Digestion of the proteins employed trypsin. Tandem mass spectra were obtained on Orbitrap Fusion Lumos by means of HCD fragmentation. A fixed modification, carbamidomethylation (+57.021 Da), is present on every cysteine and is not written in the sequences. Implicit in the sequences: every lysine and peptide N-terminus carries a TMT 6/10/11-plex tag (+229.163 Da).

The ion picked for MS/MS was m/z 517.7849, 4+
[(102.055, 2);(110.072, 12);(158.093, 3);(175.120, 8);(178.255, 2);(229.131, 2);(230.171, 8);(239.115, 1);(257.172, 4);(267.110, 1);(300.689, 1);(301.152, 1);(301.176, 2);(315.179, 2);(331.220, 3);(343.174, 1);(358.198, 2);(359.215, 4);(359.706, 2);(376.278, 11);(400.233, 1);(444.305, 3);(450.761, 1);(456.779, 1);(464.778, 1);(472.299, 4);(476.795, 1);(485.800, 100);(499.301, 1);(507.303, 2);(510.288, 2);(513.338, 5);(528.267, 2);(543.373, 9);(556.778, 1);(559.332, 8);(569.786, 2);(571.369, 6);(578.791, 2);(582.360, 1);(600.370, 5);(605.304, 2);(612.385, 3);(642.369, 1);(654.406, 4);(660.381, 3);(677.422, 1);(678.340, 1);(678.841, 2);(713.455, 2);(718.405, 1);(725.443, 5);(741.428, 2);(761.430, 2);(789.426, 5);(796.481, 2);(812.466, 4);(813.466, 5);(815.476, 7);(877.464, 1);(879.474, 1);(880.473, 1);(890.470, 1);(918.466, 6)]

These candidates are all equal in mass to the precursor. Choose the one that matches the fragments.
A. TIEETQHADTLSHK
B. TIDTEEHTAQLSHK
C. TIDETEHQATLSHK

Best fit: B

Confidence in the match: secure
Peak labels:
ion	m/z
E immonium	102.055
H immonium	110.072
whole tag	230.171
y2 2+	257.172
y3 2+	300.689
TAQ internal	301.152
b1	331.220
y1	376.278
b2	444.305
y6 2+	456.779
y7 2+	507.303
y2	513.338
b7 2+	528.267
b3	559.332
b8-H2O 2+	569.786
b8 2+	578.791
y3-H2O	582.360
y3	600.370
b9-H2O 2+	605.304
b4-H2O	642.369
b4	660.381
b10 2+	678.340
b10 2+ 13C	678.841
y4	713.455
a5	761.430
b5	789.426
a6	890.470
b6	918.466